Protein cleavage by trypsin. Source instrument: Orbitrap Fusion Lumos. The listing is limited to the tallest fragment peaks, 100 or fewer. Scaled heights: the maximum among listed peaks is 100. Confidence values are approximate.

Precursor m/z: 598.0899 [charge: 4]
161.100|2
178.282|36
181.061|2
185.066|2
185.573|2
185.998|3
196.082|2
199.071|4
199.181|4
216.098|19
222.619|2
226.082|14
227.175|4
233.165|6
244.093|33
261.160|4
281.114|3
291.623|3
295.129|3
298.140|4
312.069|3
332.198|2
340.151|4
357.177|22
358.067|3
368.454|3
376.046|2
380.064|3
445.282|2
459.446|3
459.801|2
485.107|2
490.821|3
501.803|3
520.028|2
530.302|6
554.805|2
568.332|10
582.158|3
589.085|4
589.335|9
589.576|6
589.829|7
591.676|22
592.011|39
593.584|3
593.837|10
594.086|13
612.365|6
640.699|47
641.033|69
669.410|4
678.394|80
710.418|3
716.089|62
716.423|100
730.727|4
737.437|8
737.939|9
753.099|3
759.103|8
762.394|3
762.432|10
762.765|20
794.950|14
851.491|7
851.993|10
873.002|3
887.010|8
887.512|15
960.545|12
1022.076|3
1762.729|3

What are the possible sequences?
NEILFAIDHLNEIVRPNLLR, probability 0.99

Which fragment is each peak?
| m/z | ion |
|---|---|
| 716.423 | y18^3 13C |
| 678.394 | y17^3 |
| 641.033 | y16^3 13C |
| 716.089 | y18^3 |
| 640.699 | y16^3 |
| 592.011 | y15^3 13C |
| 244.093 | b2 |
| 357.177 | b3 |
| 591.676 | y15^3 |
| 216.098 | a2 |
| 887.512 | y15^2 13C |
| 226.082 | b2-H2O |
| 794.950 | y13^2 |
| 594.086 | precursor-NH3^4 13C |
| 960.545 | y16^2 |
| 851.993 | y14^2 13C |
| 593.837 | precursor-NH3^4 |
| 737.939 | y12^2 13C |
| 887.010 | y15^2 |
| 737.437 | y12^2 |
| 759.103 | y19^3 |
| 851.491 | y14^2 |
| 530.302 | y13^3 |
| 612.365 | y10^2 |
| 233.165 | internal-LF-CO |
| 340.151 | b3-NH3 |
| 227.175 | internal-IL |
| 199.181 | internal-IL-CO |
| 261.160 | internal-LF |
| 490.821 | y8^2 |
| 593.584 | precursor-H2O^4 |
| 445.282 | internal-ILFA |
| 332.198 | internal-LFA |

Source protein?
Aminoglycoside 6-adenylyltransferase (aadK, P17585), residues 173 to 192.

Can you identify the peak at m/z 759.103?
The peak at m/z 759.103 belongs to y19^3, i.e. the last 19 residues (EILFAIDHLNEIVRPNLLR), charge 3+.

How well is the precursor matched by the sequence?
The error is +1.1 ppm relative to the theoretical m/z of 598.0892.

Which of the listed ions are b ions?
b2 and b3.